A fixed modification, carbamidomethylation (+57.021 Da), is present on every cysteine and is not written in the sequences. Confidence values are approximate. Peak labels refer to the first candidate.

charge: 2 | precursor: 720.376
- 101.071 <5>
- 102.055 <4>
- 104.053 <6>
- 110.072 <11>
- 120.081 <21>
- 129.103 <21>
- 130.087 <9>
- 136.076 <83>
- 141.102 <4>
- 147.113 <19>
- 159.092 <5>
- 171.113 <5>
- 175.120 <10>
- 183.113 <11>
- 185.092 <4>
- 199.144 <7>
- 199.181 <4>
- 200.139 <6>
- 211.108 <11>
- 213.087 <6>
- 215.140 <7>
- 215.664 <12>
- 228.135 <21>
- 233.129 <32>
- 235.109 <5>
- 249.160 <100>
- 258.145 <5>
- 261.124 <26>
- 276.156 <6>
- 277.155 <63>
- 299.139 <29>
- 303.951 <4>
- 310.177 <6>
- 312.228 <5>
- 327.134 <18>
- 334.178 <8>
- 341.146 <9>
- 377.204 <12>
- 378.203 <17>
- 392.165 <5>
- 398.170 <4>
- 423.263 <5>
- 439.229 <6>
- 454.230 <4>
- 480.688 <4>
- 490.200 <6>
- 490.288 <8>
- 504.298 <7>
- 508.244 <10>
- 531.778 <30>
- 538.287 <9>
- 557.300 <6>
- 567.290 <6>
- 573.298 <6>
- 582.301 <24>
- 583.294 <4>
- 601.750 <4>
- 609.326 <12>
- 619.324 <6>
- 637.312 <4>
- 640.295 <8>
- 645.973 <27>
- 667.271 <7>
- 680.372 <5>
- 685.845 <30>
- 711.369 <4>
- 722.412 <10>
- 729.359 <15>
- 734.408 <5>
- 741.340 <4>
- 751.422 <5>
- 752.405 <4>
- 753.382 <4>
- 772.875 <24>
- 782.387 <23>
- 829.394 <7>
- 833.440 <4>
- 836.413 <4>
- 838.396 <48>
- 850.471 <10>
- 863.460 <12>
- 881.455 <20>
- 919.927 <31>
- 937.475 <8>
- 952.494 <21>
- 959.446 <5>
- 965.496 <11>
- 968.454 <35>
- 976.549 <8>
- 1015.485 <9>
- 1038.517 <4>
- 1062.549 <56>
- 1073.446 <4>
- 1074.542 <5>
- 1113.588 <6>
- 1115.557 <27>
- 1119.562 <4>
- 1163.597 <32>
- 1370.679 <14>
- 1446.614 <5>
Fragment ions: 147.113 = y1 +K | 310.177 = y2 +Y | 423.263 = y3 +L | 538.287 = y4 +D | 609.326 = y5 +A | 722.412 = y6 +L | 850.471 = y7 +Q | 965.496 = y8 +D | 1062.549 = y9 +P | 531.778 = y9++ | 1163.597 = y10 +T | 582.301 = y10++ | 277.155 = b2 +YI | 378.203 = b3 +T | 129.103 = y1-H2O | 130.087 = y1-NH3 | 833.440 = y7-NH3 | 573.298 = y10-H2O++ | 249.160 = a2 | 711.369 = p-H2O++ | 341.146 = internal PDQ | 454.230 = internal PDQL | 640.295 = internal PDQLAD | 101.071 = imm. Q | 136.076 = imm. Y
Top hit: YITPDQLADLYK
Reliability: 99%
Mods: none; Share of listed intensity explained: 41%; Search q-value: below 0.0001; Measured neutral mass: 1438.737 Da; Order not fixed by the main ion series: Y1-I2
Probably co-isolated: KLQWMAGGTFTGEALQYTR (3+), giving 175.120 = y1 | 439.229 = y3 | 567.290 = y4 | 680.372 = y5 | 937.475 = y8 | 1038.517 = y9

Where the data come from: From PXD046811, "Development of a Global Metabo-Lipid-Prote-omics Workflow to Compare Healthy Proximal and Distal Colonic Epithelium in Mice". Sample source (organism): Mus musculus. Sample details: genotype: wild type; health: healthy. Digestion: trypsin. MS instrument: Q Exactive HF-X | fragmentation: HCD.